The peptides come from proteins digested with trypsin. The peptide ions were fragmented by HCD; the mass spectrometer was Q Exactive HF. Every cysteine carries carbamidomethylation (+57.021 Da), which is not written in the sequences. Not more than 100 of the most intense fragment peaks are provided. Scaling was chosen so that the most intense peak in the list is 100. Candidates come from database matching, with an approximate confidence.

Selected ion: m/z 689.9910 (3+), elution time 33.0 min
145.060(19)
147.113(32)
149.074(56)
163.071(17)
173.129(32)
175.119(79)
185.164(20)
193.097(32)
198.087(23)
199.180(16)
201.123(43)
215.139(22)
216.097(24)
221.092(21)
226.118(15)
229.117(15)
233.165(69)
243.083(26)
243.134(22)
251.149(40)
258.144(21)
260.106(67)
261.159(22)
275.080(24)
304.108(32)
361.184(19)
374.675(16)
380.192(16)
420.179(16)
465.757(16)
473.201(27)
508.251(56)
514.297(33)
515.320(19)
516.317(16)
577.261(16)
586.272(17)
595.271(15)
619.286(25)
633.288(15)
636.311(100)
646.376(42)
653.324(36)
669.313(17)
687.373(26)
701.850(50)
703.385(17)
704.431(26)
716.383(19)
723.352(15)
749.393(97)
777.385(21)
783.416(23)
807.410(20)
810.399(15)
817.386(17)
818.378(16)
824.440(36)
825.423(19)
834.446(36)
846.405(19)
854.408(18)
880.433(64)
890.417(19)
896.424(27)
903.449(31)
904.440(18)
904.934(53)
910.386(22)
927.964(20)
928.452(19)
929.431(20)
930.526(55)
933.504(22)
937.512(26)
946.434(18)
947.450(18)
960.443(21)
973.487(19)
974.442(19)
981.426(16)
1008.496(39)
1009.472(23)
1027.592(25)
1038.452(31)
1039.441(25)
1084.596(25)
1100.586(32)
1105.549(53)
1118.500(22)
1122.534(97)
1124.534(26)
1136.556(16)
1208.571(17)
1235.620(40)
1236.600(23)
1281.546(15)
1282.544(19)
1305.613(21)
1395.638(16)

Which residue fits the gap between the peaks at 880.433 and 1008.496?
Here the gap is 128.063, a match for glutamine (Q) with its residue mass of 128.059.

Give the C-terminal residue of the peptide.
Arginine, R.

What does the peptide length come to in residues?
17 residues long.

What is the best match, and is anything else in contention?
MQTNDDKINQMIQFADR
Estimated confidence: 0.99
Not ruled out: none

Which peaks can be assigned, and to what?
175.119 (y1), 361.184 (y3), 508.251 (y4), 636.311 (y5), 749.393 (y6), 880.433 (y7), 1008.496 (y8), 1122.534 (y9), 1235.620 (y10), 904.934 (y15^2+), 260.106 (b2), 946.434 (b8), 619.286 (y5-17), 896.424 (y15-17^2+), 960.443 (y16-17^2+), 243.083 (b2-17), 473.201 (NDDK internal)

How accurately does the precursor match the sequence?
Taking 689.9911 as the calculated m/z, the error equals -0.1 ppm.

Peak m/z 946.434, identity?
m/z 946.434 is b8: the first 8 residues (MQTNDDKI), charge 1+.

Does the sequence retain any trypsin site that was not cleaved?
The enzyme failed to cut after K7, giving a count of 1.